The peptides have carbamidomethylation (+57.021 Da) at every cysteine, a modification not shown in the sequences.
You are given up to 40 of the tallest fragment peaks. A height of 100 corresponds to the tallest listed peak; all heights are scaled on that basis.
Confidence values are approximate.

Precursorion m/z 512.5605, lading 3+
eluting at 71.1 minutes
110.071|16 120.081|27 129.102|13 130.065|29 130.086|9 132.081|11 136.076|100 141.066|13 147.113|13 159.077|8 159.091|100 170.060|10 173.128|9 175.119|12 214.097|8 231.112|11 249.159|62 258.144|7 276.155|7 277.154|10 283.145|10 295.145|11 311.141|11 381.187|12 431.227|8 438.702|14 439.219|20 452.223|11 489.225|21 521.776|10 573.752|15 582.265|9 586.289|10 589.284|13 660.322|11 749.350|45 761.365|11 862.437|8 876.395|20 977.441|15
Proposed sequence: ADWWTN(deam)TAHYNR (0.99)
PTMs: deamidation on N6
Chemical formula: C69H90N20O21
Calculated monoisotopic mass: 1534.6589 Da
Explained intensity: 52%
Organism: Homo sapiens
Precursor neutral mass: 1534.660 Da
Stretches of unproven order: A1-W3, Y10-N11
Annotation:
110.071|16[H immonium] 120.081|27[?] 129.102|13[?] 130.065|29[?] 130.086|9[?] 132.081|11[?] 136.076|100[Y immonium] 141.066|13[?] 147.113|13[?] 159.077|8[a2] 159.091|100[W immonium] 170.060|10[?] 173.128|9[?] 175.119|12[y1] 214.097|8[?] 231.112|11[?] 249.159|62[?] 258.144|7[?] 276.155|7[?] 277.154|10[?] 283.145|10[?] 295.145|11[y4++] 311.141|11[?] 381.187|12[y6++] 431.227|8[?] 438.702|14[y7++] 439.219|20[?] 452.223|11[y3] 489.225|21[y8++] 521.776|10[?] 573.752|15[y9-NH3++] 582.265|9[y9++] 586.289|10[?] 589.284|13[y4] 660.322|11[y5] 749.350|45[?] 761.365|11[y6] 862.437|8[?] 876.395|20[y7] 977.441|15[y8]

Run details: Sample organism: Homo sapiens. Recorded for this sample: strain: LoVo. The sample was digested using trypsin. The experiment used HCD for fragmentation.